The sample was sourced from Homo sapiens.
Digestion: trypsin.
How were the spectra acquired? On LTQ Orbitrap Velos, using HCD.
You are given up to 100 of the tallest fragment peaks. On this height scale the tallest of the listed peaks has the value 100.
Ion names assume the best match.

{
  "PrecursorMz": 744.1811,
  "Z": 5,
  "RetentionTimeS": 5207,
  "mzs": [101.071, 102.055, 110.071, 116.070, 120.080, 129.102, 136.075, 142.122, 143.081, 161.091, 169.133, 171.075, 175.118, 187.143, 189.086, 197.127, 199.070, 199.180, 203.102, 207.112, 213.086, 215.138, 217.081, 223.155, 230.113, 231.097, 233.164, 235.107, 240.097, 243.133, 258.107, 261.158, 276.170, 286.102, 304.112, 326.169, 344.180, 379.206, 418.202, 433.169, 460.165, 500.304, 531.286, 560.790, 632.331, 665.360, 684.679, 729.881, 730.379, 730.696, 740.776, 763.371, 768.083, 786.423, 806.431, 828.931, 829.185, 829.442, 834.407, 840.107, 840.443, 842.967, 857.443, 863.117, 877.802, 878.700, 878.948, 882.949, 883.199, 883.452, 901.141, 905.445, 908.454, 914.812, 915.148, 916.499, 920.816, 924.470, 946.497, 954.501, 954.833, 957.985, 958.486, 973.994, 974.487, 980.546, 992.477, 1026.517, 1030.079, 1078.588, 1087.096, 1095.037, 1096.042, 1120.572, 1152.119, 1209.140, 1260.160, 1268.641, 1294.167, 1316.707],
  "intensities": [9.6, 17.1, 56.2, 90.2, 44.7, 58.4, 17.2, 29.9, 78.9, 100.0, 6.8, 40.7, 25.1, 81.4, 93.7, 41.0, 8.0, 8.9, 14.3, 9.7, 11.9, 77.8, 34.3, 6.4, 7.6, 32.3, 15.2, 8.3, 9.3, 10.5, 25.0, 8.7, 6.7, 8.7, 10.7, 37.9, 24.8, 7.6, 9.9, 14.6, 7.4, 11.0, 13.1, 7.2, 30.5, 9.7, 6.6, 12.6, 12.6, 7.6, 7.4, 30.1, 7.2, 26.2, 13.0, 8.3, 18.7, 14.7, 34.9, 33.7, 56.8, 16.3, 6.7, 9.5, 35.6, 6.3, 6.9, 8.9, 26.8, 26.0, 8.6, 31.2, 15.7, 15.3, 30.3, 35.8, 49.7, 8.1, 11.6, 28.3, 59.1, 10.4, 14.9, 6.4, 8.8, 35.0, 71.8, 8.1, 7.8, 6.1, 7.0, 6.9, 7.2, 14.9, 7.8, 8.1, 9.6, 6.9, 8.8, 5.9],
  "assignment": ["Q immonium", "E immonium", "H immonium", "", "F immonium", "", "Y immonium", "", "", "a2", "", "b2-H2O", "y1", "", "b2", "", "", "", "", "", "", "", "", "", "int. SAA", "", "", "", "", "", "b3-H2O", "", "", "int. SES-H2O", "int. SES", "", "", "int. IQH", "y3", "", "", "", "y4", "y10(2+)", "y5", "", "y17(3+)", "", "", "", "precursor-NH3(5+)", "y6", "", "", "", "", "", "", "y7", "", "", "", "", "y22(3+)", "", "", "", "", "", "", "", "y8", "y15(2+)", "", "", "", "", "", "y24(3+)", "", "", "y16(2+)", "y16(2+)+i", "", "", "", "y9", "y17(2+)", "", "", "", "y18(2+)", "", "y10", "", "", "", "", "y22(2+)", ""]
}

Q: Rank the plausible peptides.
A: {"STSESFIQHIVSLVHHVKEQYFKSAAMTLNER": "99%"}